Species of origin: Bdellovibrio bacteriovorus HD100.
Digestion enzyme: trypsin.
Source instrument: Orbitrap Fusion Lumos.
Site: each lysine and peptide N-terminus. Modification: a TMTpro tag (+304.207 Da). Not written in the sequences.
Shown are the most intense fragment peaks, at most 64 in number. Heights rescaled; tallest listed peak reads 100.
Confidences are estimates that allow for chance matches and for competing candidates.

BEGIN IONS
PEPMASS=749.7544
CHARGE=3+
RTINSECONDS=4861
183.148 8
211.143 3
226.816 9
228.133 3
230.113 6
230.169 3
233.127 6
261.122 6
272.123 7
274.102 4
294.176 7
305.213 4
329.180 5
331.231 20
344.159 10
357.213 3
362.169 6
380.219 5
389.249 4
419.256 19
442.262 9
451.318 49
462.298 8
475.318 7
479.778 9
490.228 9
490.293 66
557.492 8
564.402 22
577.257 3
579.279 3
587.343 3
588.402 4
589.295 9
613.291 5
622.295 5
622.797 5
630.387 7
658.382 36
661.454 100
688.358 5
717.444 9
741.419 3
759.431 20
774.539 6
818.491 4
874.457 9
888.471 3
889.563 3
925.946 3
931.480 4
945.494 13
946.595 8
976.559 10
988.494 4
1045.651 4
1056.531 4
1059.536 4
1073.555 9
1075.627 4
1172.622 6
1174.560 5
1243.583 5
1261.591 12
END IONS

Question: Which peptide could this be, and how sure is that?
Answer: AVLETTGVVQGEAALDTLR [very high, 99%]

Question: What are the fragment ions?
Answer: 389.249 = y3; 759.431 = y7; 380.219 = y7^2+; 888.471 = y8; 945.494 = y9; 1073.555 = y10; 1172.622 = y11; 475.318 = b2; 588.402 = b3; 717.444 = b4; 818.491 = b5; 976.559 = b7; 1075.627 = b8; 741.419 = y7-H2O; 1056.531 = y10-NH3; 305.213 = whole tag